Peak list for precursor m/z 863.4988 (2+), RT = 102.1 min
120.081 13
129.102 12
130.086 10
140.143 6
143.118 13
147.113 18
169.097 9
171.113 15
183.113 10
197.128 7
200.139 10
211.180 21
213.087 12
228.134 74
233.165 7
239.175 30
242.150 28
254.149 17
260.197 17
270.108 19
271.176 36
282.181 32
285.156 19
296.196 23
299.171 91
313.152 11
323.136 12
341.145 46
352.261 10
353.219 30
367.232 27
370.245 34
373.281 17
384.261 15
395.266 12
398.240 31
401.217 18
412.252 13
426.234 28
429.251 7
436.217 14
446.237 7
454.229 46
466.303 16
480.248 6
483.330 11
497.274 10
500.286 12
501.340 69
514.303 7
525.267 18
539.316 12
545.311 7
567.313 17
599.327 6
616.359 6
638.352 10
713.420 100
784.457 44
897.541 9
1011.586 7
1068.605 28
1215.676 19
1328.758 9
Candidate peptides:
1. GGLAVLFGNLAPDGAIIK	0.99
Modified residues: none
Molecular formula: C80H132N20O22
Intensity explained: 67%
Source protein: Dihydroxy-acid dehydratase (ilvD, A0A0B6AKN3)
Residues: 376-393
Species: Priestia megaterium
Precursor neutral mass: 1724.983 Da
Fragment annotation: 120.081: F immonium | 129.102: y(1)-H2O | 130.086: y(1)-NH3 | 143.118: internal GL-CO | 147.113: y(1) | 169.097: internal AP | 171.113: internal GL | 200.139: a(3) | 213.087: internal PD | 228.134: b(3) | 242.150: internal GLA | 260.197: y(2) | 270.108: internal PDG | 271.176: a(4) | 282.181: internal LAP | 285.156: internal GNL | 299.171: b(4) | 341.145: internal APDG | 370.245: a(5) | 373.281: y(3) | 398.240: b(5) | 454.229: internal PDGAI | 501.340: y(5) | 567.313: internal PDGAII | 713.420: y(7) | 784.457: y(8) | 897.541: y(9) | 1011.586: y(10) | 1068.605: y(11) | 1215.676: y(12) | 1328.758: y(13)

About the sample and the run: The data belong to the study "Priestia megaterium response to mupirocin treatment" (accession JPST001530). Material from Priestia megaterium NBRC 15308 = ATCC 14581 was analysed. The sample: strain: NBRC 15308 (ATCC 14581). Protein digestion was performed with trypsin. These spectra were measured on Q Exactive.